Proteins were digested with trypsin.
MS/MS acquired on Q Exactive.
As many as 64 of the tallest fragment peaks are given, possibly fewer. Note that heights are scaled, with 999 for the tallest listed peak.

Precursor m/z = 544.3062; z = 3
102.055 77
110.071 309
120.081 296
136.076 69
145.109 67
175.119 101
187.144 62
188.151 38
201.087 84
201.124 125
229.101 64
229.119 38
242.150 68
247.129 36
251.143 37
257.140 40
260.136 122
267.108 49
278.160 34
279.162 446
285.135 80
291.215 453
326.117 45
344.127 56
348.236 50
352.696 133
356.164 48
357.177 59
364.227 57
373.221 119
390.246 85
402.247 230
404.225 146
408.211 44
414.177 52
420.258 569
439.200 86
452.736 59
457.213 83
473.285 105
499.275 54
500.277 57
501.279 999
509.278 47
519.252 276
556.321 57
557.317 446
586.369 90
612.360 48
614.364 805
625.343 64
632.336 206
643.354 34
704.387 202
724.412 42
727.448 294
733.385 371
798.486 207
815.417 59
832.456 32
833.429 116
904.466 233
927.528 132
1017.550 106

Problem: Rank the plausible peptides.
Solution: (+144.10)-DLQILAEFHEK(+144.10)
Est. probability: 99%

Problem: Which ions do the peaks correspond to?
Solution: immonium E 102.055, immonium H 110.071, immonium F 120.081, cleaved tag 145.109, int. AE 201.087, int. LQ 242.150, int. FH-CO 257.140, b1 260.136, int. HE 267.108, y3++ 279.162, int. FH 285.135, y1 291.215, y4++ 352.696, b2 373.221, y2-H2O 402.247, y5-H2O++ 408.211, int. EFH 414.177, y2 420.258, y6++ 452.736, a3 473.285, y7-H2O++ 500.277, b3 501.279, y7++ 509.278, y3 557.317, a4 586.369, b4 614.364, y4 704.387, b5 727.448, b6 798.486, y5-H2O 815.417, y5 833.429, y6 904.466, b7 927.528, y7 1017.550